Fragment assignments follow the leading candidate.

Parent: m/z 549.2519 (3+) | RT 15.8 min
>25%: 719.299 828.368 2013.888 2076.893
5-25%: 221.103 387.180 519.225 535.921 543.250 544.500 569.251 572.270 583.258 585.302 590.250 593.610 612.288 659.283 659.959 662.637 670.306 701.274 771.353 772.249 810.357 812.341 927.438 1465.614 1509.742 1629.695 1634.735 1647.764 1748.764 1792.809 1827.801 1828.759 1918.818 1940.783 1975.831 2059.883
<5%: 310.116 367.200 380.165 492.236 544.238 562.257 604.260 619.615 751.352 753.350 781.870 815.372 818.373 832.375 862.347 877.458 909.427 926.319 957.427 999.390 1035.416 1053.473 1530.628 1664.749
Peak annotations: y3 +GYK = 367.200 | y5 +SN(deam) = 569.251 | y6 +T = 670.306 | y7 +T = 771.353 | y8 +G = 828.368 | y9 +V = 927.438 | b4 = 519.225 | b5 +A = 590.250 | b6 +E = 719.299 | b7 +V = 818.373 | y7-H2O = 753.350 | y8-H2O = 810.357 | y9-H2O = 909.427 | y12-H2O(2+) = 612.288 | parent-H2O(3+) = 543.250
Sequences that fit:
* M(ox)KENAEVGTTSN(deam)GYK, strong, 95%
Modifications: oxidation on M1 and deamidation on N12; Theoretical neutral mass: 1644.7301 Da; Precursor error: +2.3 ppm; Intensity explained: 31%; From protein: Desmocollin-2 (DSC2, Q02487); Protein's organism: Homo sapiens; Measured neutral mass: 1644.734 Da; Residues the ladder does not order: M1-N4, S11-N12, G13-K15

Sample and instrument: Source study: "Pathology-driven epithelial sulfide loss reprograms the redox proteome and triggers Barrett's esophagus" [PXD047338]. The sample under study is from Homo sapiens. The sample: material: esophageal biopsy. Digestion protease: trypsin. The experiment used timsTOF Pro 2 as its mass spectrometer.